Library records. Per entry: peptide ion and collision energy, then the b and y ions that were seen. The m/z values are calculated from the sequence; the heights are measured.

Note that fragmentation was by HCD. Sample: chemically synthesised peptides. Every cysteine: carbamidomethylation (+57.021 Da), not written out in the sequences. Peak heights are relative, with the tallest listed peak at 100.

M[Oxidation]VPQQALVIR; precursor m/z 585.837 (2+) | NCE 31
175.119 2 y1
247.111 11 b2
288.203 2 y2
387.271 3 y3
414.259 2 y7++
462.785 50 y8++
500.355 3 y4
512.319 2 y9++
571.393 6 y5
699.451 16 y6
827.510 8 y7
924.562 100 y8
1023.631 2 y9

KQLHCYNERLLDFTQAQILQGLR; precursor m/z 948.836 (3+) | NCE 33
175.119 42 y1
257.161 18 b2
345.224 15 y3
370.245 29 b3
473.283 17 y4
507.304 29 b4
586.367 26 y5
615.296 11 b9++
667.334 8 b5
699.451 26 y6
728.380 10 b11++
785.893 46 b12++
827.510 25 y7
859.428 10 b13++
886.513 18 y15++
898.547 37 y8
909.951 7 b14++
973.981 10 b15++
1008.055 15 y17++
1009.499 8 b16++
1026.605 27 y9
1073.529 18 b17++
1089.587 43 y18++
1127.653 15 y10
1169.602 100 y19++
1229.584 13 b9
1238.132 88 y20++
1274.722 42 y11
1294.674 51 y21++
1389.749 6 y12

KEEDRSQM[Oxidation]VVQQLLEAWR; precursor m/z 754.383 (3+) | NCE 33
175.119 43 y1
258.145 4 b2
337.685 2 y5++
361.198 12 y2
373.177 2 b6++
387.187 3 b3
432.235 41 y3
437.207 10 b7++
502.214 43 b4
510.724 77 b8++
522.285 3 y8++
560.259 100 b9++
561.278 56 y4
609.793 50 b10++
658.315 4 b5
673.822 29 b11++
674.362 94 y5
737.851 28 b12++
787.446 68 y6
794.393 12 b13++
850.935 4 b14++
873.406 8 b7
880.467 6 y14++
915.505 61 y7
937.981 3 y15++
1002.502 16 y16++
1020.441 6 b8
1043.563 77 y8
1067.023 24 y17++
1119.510 6 b9
1142.632 22 y9
1218.578 9 b10
1241.700 3 y10
1346.637 2 b11

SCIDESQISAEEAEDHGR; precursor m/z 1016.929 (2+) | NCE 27
175.119 3 y1
232.140 14 y2
248.070 32 b2
361.154 9 b3
369.199 25 y3
476.181 11 b4
484.226 12 y4
605.224 11 b5
613.269 9 y5
684.306 19 y6
692.256 6 b6
714.821 3 y13++
779.342 11 y14++
813.349 17 y7
820.314 12 b7
836.856 7 y15++
893.398 8 y16++
933.398 20 b8
942.391 22 y8
973.413 6 y17++
1013.428 20 y9
1020.430 4 b9
1100.460 100 y10
1213.544 34 y11
1220.510 4 b11
1341.603 15 y12
1428.635 22 y13
1557.678 7 y14
1672.704 9 y15

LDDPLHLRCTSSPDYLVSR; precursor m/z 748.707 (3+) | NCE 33
175.119 17 y1
229.118 17 b2
262.151 5 y2
344.145 17 b3
346.174 8 b6++
361.219 9 y3
425.227 26 y7++
441.198 11 b4
468.743 2 y8++
474.303 11 y4
554.282 2 b5
611.306 5 b10++
637.367 47 y5
654.822 3 b11++
691.341 9 b6
698.338 3 b12++
720.849 25 y12++
752.394 15 y6
777.391 47 y13++
804.378 10 b14++
845.920 77 y14++
849.446 48 y7
885.909 7 b15++
902.462 25 y15++
936.479 16 y8
942.451 8 b16++
950.989 100 y16++
1008.502 22 y17++
1023.511 13 y9
1035.502 2 b18++
1066.016 22 y18++
1124.558 5 y10
1221.604 2 b10
1284.589 2 y11

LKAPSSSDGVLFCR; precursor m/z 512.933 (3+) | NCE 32
175.119 10 y1
241.613 3 y3++
242.186 6 b2
298.155 10 y4++
313.223 3 b3
335.150 19 y2
422.214 2 b9++
482.218 78 y3
595.302 100 y4
612.788 2 y11++
671.372 1 b7
694.370 6 y5
712.354 1 y13++
751.392 12 y6
786.399 3 b8
843.421 15 b9
866.419 6 y7
942.489 9 b10
953.451 2 y8
1040.483 1 y9
1127.515 1 y10

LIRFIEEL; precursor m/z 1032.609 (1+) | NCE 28
383.277 23 b3
530.345 12 b4
772.472 53 b6
901.514 54 b7
919.525 100 y7

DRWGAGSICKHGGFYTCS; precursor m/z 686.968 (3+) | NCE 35
106.050 27 y1
266.081 100 y2
272.135 14 b2
322.151 1 b6++
365.667 7 b7++
367.128 12 y3
458.215 4 b3
515.236 6 b4
586.273 7 b5
643.295 13 b6
663.312 9 b12++
691.823 13 b13++
730.327 26 b7
765.357 32 b14++
843.411 15 b8
846.889 23 b15++
897.412 16 b16++
1003.441 9 b9
1131.536 8 b10

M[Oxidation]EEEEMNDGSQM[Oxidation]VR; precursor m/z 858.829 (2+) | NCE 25
175.119 25 y1
274.187 15 y2
277.085 65 b2
406.128 64 b3
421.223 20 y3
535.170 48 b4
549.281 22 y4
636.313 15 y5
664.213 44 b5
693.335 56 y6
720.790 3 y12++
795.254 22 b6
808.362 49 y7
909.296 13 b7
922.405 100 y8
1024.323 16 b8
1053.445 83 y9
1182.488 65 y10
1311.530 52 y11
1440.573 33 y12
1443.471 4 b12
1542.539 3 b13

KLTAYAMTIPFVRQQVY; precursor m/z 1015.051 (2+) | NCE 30
182.081 2 y1
242.186 5 b2
343.234 6 b3
414.271 9 b4
577.334 13 b5
648.372 14 b6
693.368 9 y5
779.412 13 b7
792.436 3 y6
810.950 2 b14++
874.979 9 b15++
880.460 13 b8
924.514 14 b16++
939.505 3 y7
993.544 23 b9
1036.557 100 y8
1149.641 14 y9
1250.689 21 y10
1336.733 1 b12
1381.730 14 y11
1452.767 10 y12
1615.830 1 y13

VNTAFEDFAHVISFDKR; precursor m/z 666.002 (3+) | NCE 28
175.119 11 y1
214.119 39 b2
303.214 57 y2
315.166 13 b3
610.333 11 y10++
652.341 9 y5
667.846 14 y11++
732.367 33 y12++
765.425 22 y6
805.902 84 y13++
841.420 59 y14++
864.494 14 y7
891.944 100 y15++
948.966 25 y16++
1001.553 12 y8

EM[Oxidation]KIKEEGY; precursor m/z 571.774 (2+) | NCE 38
182.081 100 y1
239.103 52 y2
277.085 13 b2
433.735 10 y7++
481.237 5 b8++
497.188 4 y4
507.252 6 y8++
518.264 5 b4
625.283 58 y5
738.367 35 y6
775.402 3 b6
866.462 33 y7
961.466 3 b8

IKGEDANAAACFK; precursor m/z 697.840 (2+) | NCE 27
147.113 2 y1
242.186 27 b2
294.181 6 y2
428.250 5 b4
454.212 13 y3
525.249 8 y4
543.277 10 b5
596.286 9 y5
614.314 2 b6
641.298 69 y12++
667.323 7 y6
728.357 2 b7
781.366 9 y7
852.403 15 y8
870.432 2 b9
941.469 5 b10
967.430 17 y9
1096.473 7 y10
1101.499 3 b11
1153.494 100 y11
1248.568 2 b12